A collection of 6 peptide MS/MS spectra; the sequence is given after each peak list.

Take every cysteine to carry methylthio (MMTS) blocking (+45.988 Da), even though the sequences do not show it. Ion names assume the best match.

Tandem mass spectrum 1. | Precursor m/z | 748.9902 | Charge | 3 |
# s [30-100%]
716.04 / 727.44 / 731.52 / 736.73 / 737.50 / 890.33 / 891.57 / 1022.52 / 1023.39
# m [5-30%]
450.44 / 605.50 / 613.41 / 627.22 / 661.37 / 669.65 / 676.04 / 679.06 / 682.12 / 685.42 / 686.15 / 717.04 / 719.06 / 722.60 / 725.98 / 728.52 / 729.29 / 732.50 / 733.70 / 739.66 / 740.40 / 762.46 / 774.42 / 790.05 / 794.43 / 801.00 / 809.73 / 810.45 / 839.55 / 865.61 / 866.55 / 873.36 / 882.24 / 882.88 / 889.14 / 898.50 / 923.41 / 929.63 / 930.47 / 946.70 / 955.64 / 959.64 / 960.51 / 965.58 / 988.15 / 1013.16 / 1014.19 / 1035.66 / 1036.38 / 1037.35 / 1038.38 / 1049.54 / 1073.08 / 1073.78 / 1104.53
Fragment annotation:
450.44	y3
605.50	y9++
613.41	y4
627.22	b5
679.06	y10++
727.44	y5
728.52	y5 isotope
736.73	y11++
774.42	b6
890.33	y6
898.50	b14++
955.64	y14++
1036.38	b8
1037.35	b8 isotope
First choice: GDYQYFDFATFYNYFQR (0.99)
Error: -4.5 ppm; Explained intensity: 22%; Observed mass: 2243.949 Da; Order taken from the database: G1-Y3, Q4-Y5, A9-F11, F15-R17

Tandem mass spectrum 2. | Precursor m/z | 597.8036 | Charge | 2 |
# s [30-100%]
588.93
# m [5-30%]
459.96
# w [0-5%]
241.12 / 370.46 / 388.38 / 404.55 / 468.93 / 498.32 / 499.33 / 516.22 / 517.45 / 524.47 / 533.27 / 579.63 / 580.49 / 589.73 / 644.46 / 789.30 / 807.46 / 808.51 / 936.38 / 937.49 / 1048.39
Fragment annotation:
241.12	b2-H2O
468.93	y7++
516.22	y4
524.47	y8-H2O++
588.93	prec-H2O++
644.46	y5
First choice: EEEYKQQIK (0.99)
Error: -0.1 ppm; Explained intensity: 73%; Observed mass: 1193.593 Da; Order taken from the database: E3-Y4, Q6-K9

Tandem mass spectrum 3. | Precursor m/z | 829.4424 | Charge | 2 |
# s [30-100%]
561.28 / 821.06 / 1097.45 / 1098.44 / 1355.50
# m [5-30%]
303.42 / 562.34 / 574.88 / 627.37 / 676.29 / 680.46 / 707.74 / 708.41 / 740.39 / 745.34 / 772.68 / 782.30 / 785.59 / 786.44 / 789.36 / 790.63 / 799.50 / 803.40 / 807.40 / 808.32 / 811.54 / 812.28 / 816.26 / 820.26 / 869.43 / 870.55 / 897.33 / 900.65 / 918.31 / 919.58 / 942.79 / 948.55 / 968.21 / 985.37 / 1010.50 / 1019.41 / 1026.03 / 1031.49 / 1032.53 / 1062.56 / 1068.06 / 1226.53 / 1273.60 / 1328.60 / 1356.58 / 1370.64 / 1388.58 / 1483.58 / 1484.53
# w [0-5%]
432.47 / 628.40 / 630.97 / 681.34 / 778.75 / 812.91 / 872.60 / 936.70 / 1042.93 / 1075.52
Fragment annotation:
561.28	y4
562.34	y4 isotope
627.37	b5
628.40	b5 isotope
676.29	y5
740.39	b6
789.36	y6
820.26	prec-H2O++
869.43	b7
870.55	b7 isotope
918.31	y7
1031.49	y8
1032.53	y8 isotope
1097.45	b9
1098.44	b9 isotope
1226.53	b10
1273.60	y10
1355.50	b11
1356.58	b11 isotope
1370.64	y11-H2O
1388.58	y11
1483.58	b12
1484.53	b12 isotope
First choice: IRDIEIELDEEKR (0.99)
Error: +1.2 ppm; Explained intensity: 53%; Protein's organism: Bemisia tabaci; Observed mass: 1656.870 Da; Order taken from the database: I1-R2, I4-E5

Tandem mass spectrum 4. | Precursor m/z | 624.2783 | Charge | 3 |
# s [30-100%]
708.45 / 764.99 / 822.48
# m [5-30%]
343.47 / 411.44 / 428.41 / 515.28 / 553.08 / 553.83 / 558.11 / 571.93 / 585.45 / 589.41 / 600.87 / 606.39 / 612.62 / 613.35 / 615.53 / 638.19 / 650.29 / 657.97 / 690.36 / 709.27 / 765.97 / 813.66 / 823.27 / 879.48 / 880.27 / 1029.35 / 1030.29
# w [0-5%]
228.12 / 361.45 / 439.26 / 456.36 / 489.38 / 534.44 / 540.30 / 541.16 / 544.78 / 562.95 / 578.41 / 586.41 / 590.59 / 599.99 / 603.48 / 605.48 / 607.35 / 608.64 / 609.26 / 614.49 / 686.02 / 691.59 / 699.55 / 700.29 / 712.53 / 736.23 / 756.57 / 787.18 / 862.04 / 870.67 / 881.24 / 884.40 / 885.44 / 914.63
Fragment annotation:
228.12	b2
600.87	y9++
638.19	y5
657.97	y10++
708.45	y11++
764.99	y12++
822.48	y13++
879.48	y14++
First choice: LNDITNRYDQCQGER (0.99)
Error: +1.8 ppm; Explained intensity: 46%; Protein's organism: Bemisia tabaci; Observed mass: 1869.813 Da; Order taken from the database: R7-Q10, C11-R15

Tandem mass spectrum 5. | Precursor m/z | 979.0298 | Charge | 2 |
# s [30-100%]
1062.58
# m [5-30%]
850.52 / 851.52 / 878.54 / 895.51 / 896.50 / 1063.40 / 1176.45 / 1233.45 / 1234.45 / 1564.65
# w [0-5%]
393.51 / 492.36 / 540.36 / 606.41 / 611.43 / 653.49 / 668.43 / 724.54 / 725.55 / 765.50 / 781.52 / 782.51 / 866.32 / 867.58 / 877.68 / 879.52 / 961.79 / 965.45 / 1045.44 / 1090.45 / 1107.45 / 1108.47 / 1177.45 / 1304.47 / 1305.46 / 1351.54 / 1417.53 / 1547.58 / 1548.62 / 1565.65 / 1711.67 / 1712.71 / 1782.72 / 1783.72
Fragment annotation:
492.36	y4
540.36	b5
606.41	y5
653.49	b6
724.54	b7
725.55	b7 isotope
781.52	b8
850.52	y7
851.52	y7 isotope
878.54	b9-NH3
879.52	b9-NH3 isotope
895.51	b9
896.50	b9 isotope
965.45	y8
1062.58	y9
1063.40	y9 isotope
1107.45	b11
1108.47	b11 isotope
1176.45	y10
1177.45	y10 isotope
1233.45	y11
1234.45	y11 isotope
1304.47	y12
1305.46	y12 isotope
1564.65	b15
1565.65	b15 isotope
First choice: IILAELAGNPDPFNVFAR (0.99)
Error: -0.9 ppm; Explained intensity: 88%; Protein's organism: Bemisia tabaci; Observed mass: 1956.045 Da; Order taken from the database: I1-E5, P12-F13, F16-R18

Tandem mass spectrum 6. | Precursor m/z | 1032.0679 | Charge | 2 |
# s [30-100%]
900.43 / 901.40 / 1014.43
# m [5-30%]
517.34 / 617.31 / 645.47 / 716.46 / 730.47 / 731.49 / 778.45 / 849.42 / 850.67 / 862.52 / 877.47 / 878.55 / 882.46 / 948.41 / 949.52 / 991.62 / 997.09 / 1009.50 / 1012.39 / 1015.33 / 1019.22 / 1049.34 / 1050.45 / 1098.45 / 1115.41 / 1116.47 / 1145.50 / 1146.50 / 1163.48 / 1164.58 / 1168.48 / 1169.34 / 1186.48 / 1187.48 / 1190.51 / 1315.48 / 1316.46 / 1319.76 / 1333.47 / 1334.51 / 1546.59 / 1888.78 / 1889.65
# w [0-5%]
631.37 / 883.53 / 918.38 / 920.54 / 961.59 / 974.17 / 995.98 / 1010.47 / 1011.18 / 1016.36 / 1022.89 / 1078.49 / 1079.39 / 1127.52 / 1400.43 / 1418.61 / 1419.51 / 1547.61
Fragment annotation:
517.34	y4
617.31	b6
645.47	y5
716.46	y6
730.47	b7
731.49	b7 isotope
849.42	a8
877.47	b8
878.55	b8 isotope
882.46	y8-H2O
900.43	y8
901.40	y8 isotope
920.54	a9
948.41	b9
949.52	b9 isotope
1014.43	y9
1015.33	y9 isotope
1022.89	prec-H2O++
1049.34	b10
1050.45	b10 isotope
1098.45	y10-NH3
1115.41	y10
1116.47	y10 isotope
1145.50	b11-H2O
1163.48	b11
1164.58	b11 isotope
1168.48	y11-H2O
1169.34	y11-H2O isotope
1186.48	y11
1187.48	y11 isotope
1315.48	y12-H2O
1333.47	y12
1334.51	y12 isotope
1418.61	b14
1419.51	b14 isotope
1546.59	b15
1547.61	b15 isotope
1888.78	b18
1889.65	b18 isotope
First choice: VAAVYLIFATNPSAQTLQR (0.99)
Error: +0.1 ppm; Explained intensity: 81%; Observed mass: 2062.121 Da; Order taken from the database: V1-L6, P12-S13, T16-Q18

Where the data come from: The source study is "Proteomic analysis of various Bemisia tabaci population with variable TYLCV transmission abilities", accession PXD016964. The sample derives from Bemisia tabaci. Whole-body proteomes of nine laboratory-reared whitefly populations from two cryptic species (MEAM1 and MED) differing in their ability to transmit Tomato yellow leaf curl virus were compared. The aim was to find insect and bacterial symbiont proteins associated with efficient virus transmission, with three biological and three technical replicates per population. The sample: material: whole adult insects; medium: cotton seedlings. Protease used: trypsin. The mass spectrometer was LTQ Orbitrap Velos. Fragment tolerance: 0.5 m/z.